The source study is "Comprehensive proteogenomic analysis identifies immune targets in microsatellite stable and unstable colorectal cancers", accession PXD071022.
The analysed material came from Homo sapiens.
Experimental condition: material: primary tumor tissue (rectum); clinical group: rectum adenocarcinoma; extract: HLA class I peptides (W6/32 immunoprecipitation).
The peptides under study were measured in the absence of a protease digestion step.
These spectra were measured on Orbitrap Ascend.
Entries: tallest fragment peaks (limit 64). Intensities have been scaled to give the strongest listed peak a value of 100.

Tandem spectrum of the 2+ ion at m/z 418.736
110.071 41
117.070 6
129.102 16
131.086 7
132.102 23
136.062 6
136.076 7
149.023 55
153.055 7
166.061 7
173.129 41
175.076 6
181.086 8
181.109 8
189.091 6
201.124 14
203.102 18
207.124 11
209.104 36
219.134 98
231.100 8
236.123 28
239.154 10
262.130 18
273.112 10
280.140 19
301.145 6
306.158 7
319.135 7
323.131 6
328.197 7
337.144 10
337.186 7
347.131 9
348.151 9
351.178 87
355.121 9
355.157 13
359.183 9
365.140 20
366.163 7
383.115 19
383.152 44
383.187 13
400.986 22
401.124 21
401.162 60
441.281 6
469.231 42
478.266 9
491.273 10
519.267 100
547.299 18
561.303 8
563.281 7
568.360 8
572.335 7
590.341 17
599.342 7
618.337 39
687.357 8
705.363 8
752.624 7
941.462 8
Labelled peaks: 132.102 [y1+]; 219.134 [y2+]; 209.104 [b2+]; 280.140 [b3+]; 351.178 [b4+]; 519.267 [b6+]; 618.337 [b7+]; 705.363 [b8+]; 201.124 [y2-H2O+]; 262.130 [b3-H2O+]; 687.357 [b8-H2O+]; 181.109 [a2+]; 491.273 [a6+]; 590.341 [a7+]; 110.071 [Imm-H]
Hits:
1) HAAAPAVSL - 0.99
Elemental formula: C37H61N11O11
Calculated monoisotopic mass: 835.4552 Da
Share of listed intensity explained: 43%
Bond coverage: 6 of 8
Protein: Transcription initiation factor TFIID subunit 4 (TAF4, O00268)
Measured neutral mass: 835.457 Da
Order taken from the database: H1-A2, P5-A6